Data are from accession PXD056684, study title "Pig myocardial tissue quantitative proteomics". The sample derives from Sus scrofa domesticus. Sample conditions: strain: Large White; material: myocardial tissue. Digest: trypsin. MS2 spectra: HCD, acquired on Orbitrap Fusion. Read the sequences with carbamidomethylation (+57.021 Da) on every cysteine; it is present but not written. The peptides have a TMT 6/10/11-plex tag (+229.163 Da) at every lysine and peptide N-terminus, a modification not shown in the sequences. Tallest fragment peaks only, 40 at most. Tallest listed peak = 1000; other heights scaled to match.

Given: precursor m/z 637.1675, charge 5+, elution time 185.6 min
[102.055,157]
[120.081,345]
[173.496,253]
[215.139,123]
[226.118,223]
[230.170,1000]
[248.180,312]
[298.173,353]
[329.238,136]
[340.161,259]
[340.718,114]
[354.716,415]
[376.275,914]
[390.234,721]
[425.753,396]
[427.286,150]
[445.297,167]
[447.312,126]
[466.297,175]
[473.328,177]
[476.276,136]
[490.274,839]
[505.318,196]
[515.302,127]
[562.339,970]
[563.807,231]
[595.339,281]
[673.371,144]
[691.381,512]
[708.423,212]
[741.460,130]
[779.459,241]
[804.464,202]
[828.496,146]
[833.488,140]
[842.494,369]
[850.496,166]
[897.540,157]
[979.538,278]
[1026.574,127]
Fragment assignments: 102.055 = Imm-E, 120.081 = Imm-F, 226.118 = internal PQ, 230.170 = whole tag, 298.173 = b(3)²⁺, 329.238 = b(1), 340.161 = internal PQN, 354.716 = b(4)²⁺, 376.275 = y(1), 390.234 = b(5)²⁺, 425.753 = b(6)²⁺, 427.286 = internal SK-H2O, 445.297 = internal SK, 466.297 = b(2), 490.274 = b(7)²⁺, 505.318 = y(2), 562.339 = y(3), 563.807 = b(8)²⁺, 595.339 = b(3), 673.371 = y(4)-H2O, 691.381 = y(4), 708.423 = b(4), 779.459 = b(5), 804.464 = y(5), 833.488 = b(11)-H2O²⁺, 842.494 = b(11)²⁺, 850.496 = b(6), 979.538 = b(7)
Likeliest peptide: VHELAAEFISKPQNLEILEGEK
Conf.: high, 99%
Runners-up: none
Error: +0.3 ppm; Matched intensity: 84%; Bond coverage: 14 of 21; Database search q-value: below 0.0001; Residues whose order the peaks leave open: I9-K11, P12-I17